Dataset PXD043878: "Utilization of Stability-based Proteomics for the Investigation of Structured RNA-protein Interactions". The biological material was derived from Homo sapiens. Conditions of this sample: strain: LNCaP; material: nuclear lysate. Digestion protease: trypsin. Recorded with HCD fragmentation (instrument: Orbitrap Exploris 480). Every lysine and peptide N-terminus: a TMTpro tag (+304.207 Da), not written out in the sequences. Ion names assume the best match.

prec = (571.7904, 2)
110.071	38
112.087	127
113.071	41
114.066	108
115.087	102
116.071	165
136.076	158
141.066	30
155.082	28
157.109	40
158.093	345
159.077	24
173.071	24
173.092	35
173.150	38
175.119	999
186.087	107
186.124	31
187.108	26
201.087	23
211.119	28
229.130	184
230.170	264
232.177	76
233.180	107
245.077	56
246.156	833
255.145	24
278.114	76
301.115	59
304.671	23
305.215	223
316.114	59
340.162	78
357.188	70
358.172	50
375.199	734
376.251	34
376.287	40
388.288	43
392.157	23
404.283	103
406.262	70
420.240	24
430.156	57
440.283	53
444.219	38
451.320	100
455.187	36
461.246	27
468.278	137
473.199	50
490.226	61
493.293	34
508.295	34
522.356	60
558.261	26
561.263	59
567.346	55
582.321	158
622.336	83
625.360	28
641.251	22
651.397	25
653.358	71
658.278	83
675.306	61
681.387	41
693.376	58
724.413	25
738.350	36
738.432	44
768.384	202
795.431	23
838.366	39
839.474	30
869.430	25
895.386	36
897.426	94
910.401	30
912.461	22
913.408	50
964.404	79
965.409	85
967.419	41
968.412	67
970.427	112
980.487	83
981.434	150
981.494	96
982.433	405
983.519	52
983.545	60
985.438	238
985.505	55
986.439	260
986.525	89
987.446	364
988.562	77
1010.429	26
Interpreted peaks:
* 175.12 = y1
* 246.16 = y2
* 375.20 = y3
* 490.23 = y4
* 561.26 = y5
* 675.31 = y6
* 468.28 = b1
* 582.32 = b2
* 653.36 = b3
* 768.38 = b4
* 897.43 = b5
* 157.11 = y1-H2O
* 158.09 = y1-NH3
* 229.13 = y2-NH3
* 357.19 = y3-H2O
* 358.17 = y3-NH3
* 473.20 = y4-NH3
* 658.28 = y6-NH3
* 440.28 = a1
* 625.36 = a3
* 869.43 = a5
* 173.09 = internal EA-CO
* 186.09 = internal NA
* 201.09 = internal EA
* 245.08 = internal DE
* 301.12 = internal NAD
* 316.11 = internal ADE
* 430.16 = internal NADE
* 112.09 = R-NH3 immonium
* 136.08 = Y immonium
* 305.22 = whole tag
Candidate: YNADEAR
Probability correct: 99%
Molecular formula: C42[13C]7H76N12[15N]2O17
Precursor error: -2.3 ppm
Matched intensity: 51%
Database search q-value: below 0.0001
Observed mass: 1141.566 Da
Order not fixed by the main ion series: none